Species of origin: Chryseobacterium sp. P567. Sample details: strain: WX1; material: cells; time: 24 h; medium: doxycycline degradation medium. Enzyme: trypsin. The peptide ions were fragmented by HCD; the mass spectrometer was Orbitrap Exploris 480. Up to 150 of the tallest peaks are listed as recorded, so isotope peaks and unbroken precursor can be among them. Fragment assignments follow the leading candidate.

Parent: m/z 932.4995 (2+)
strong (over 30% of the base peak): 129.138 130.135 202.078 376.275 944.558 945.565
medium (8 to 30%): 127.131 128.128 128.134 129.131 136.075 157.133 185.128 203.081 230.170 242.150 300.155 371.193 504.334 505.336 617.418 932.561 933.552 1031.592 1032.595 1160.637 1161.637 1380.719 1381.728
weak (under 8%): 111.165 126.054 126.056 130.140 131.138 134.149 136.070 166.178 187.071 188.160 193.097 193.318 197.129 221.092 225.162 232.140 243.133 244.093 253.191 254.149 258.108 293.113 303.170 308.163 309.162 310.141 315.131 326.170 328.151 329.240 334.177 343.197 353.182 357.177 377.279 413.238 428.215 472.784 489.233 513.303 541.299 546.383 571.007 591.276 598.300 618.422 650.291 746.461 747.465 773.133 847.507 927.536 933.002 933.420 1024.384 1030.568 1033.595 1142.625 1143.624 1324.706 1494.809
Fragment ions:
- 376.275: y1 +K[TMT6plex]
- 504.334: y2 +Q
- 617.418: y3 +I
- 746.461: y4 +E
- 847.507: y5 +T
- 944.558: y6 +P
- 1031.592: y7 +S
- 1160.637: y8 +E
- 1380.719: y10 +GY
- 185.128: b2 +AI
- 242.150: b3 +G
- 371.193: b4 +E
- 541.299: b6 +LG
- 927.536: y6-NH3
- 1142.625: y8-H2O
- 353.182: b4-H2O
- 157.133: a2
- 343.197: a4
- 513.303: a6
- 187.071: internal GE
- 193.097: internal GY-CO
- 221.092: internal GY
- 243.133: internal EL
- 293.113: internal YE
- 300.155: internal IGE
- 310.141: internal PTE-H2O
- 328.151: internal PTE
- 334.177: internal LGY
- 357.177: internal GELG
- 413.238: internal IGEL
- 136.075: immonium Y
- 230.170: whole tag
- 127.131: tag reporter
- 128.128: tag reporter
- 128.134: tag reporter
- 129.131: tag reporter
- 129.138: tag reporter
- 130.135: tag reporter
- 130.140: tag reporter
- 131.138: tag reporter
- 377.279: y1 iso1
- 505.336: y2 iso1
- 618.422: y3 iso1
- 747.465: y4 iso1
- 945.565: y6 iso1
- 1032.595: y7 iso1
- 1033.595: y7 iso2
Likeliest peptide: AIGELGYESPTEIQK[TMT6plex]
Chance of being right: 0.99
Could also be: none in contention
Modified residues: a TMT 6/10/11-plex tag on K15
Molecular formula: C80[13C]4H135N18[15N]O28
Intensity explained: 67%
Cleavages seen: 13 of 14
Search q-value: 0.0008
Neutral mass: 1862.984 Da